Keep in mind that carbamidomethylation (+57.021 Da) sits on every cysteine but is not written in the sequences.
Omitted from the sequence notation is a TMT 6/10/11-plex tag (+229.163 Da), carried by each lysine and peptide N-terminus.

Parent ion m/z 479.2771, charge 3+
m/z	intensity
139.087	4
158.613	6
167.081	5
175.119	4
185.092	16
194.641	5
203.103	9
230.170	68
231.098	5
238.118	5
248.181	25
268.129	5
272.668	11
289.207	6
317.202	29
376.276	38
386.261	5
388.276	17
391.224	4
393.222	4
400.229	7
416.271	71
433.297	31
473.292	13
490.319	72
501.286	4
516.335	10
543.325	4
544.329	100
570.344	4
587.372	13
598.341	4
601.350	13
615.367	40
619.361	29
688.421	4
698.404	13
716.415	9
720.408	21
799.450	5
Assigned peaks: internal-TT-H2O (185.092) | internal-TT (203.103) | cleaved tag (230.170) | internal-TE (231.098) | a1 (289.207) | b1 (317.202) | y1 (376.276) | a2 (388.276) | b2 (416.271) | y2-NH3 (473.292) | y2 (490.319) | a3 (516.335) | b3 (544.329) | a4 (587.372) | b4-NH3 (598.341) | y3-H2O (601.350) | b4 (615.367) | y3 (619.361) | a5 (688.421) | b5-H2O (698.404) | b5 (716.415) | y4 (720.408) | b6-H2O (799.450)
Call: SVQATTENK
Certainty: 99%
Mods: only the fixed ones | Elemental formula: C55[13C]8H108N14[15N]2O21 | Precursor error: +0.7 ppm | Matched intensity: 82% | Backbone bonds with an ion: 8 of 8 | Source protein: Delta(3,5)-Delta(2,4)-dienoyl-CoA isomerase, mitochondrial (ECH1, Q13011) | Protein positions: 310-318 | Measured neutral mass: 1434.809 Da

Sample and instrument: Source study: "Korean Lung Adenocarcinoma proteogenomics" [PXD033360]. Species: Homo sapiens. Conditions of this sample: material: lung tissue; clinical group: never-smoker lung adenocarcinoma without EGFR or ALK alteration; extract: tryptic peptides, high-pH reversed-phase fraction, global proteome; fraction: 12. The digesting enzyme was trypsin. The instrument in this experiment was Q Exactive; ions were fragmented by HCD.